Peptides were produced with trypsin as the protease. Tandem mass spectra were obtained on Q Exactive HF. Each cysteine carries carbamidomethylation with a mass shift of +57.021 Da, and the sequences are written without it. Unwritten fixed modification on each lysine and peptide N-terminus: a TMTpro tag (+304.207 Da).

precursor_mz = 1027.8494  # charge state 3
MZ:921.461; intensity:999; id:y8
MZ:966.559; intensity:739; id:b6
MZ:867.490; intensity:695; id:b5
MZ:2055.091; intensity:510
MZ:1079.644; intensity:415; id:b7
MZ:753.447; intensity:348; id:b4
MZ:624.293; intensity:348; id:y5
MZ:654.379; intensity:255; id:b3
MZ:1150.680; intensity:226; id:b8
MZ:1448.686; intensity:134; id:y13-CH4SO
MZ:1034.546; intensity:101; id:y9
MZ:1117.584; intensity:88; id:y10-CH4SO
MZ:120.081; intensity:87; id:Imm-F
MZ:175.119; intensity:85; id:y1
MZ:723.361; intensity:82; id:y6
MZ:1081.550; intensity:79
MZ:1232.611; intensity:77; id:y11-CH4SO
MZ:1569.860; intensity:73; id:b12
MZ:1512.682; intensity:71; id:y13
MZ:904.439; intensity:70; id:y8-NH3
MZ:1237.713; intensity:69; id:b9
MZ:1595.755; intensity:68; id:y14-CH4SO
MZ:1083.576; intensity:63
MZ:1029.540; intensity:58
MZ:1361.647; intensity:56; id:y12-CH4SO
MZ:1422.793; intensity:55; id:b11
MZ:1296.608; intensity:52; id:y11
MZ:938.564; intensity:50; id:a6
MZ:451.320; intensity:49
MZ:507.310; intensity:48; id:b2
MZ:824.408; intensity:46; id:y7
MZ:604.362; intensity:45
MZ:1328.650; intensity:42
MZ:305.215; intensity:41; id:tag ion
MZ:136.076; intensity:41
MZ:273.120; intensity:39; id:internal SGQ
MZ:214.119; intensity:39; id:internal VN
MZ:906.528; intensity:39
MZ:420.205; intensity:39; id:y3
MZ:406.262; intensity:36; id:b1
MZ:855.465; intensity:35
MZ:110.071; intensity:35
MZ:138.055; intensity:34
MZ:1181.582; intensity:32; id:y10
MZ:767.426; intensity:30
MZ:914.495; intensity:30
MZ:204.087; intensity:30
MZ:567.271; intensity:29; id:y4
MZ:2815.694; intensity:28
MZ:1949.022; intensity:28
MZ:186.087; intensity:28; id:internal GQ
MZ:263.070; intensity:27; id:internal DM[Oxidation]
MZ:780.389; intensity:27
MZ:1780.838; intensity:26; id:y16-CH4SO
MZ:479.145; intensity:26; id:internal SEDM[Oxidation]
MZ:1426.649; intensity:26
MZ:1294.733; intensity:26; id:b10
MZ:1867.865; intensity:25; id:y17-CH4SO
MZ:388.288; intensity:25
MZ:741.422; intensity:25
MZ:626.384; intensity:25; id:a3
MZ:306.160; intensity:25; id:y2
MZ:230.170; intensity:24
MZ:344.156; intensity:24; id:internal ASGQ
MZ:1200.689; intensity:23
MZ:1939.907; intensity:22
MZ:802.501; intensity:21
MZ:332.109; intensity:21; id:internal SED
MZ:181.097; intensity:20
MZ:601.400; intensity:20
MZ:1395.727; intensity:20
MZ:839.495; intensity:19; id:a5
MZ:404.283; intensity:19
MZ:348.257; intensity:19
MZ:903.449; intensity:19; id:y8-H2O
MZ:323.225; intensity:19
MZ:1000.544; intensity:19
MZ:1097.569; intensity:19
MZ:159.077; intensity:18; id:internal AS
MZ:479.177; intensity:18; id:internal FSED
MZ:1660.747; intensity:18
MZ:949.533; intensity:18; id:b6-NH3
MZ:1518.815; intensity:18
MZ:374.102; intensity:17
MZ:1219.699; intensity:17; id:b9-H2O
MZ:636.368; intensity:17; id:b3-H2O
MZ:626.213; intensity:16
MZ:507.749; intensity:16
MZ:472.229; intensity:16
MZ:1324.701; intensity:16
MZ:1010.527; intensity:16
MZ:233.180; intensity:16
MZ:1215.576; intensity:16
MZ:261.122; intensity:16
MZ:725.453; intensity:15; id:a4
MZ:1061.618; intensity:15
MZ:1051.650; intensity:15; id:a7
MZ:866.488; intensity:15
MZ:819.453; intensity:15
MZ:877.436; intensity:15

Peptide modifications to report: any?
Yes; oxidation on M16.

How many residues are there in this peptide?
Number of residues: 25.

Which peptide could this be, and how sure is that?
TTFVNVIASGQFSEDM[Oxidation]IPTVGFNMR [0.99]